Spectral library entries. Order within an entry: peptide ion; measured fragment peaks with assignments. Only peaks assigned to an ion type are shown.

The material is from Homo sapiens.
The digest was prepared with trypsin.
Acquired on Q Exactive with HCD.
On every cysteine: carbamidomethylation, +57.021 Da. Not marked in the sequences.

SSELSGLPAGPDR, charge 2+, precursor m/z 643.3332
101.072:4 (internal-AG-CO);
102.056:14 (E immonium);
129.066:3 (internal-AG);
147.077:5 (a2);
157.063:13 (b2-H2O);
175.072:10 (b2);
175.122:18 (y1);
201.125:4 (internal-LS);
215.140:4 (internal-EL-CO);
217.083:5 (internal-SE);
243.136:5 (internal-EL);
286.107:34 (b3-H2O);
304.117:24 (b3);
306.660:3 (y6++);
312.158:4 (internal-SEL-H2O);
330.168:5 (internal-SEL);
387.191:4 (y3);
399.188:5 (b4-H2O);
417.201:5 (b4);
438.203:3 (internal-PAGPD);
444.223:8 (y4);
486.227:3 (b5-H2O);
515.254:5 (y5);
543.252:7 (b6-H2O);
561.255:5 (b6);
595.280:5 (y6-NH3);
612.317:100 (y6);
634.803:3 (prec-NH3++);
656.320:4 (b7-H2O);
674.349:3 (b7);
782.424:38 (y8);
869.460:63 (y9);
982.544:16 (y10);
1111.556:4 (y11)
Conf.: 99%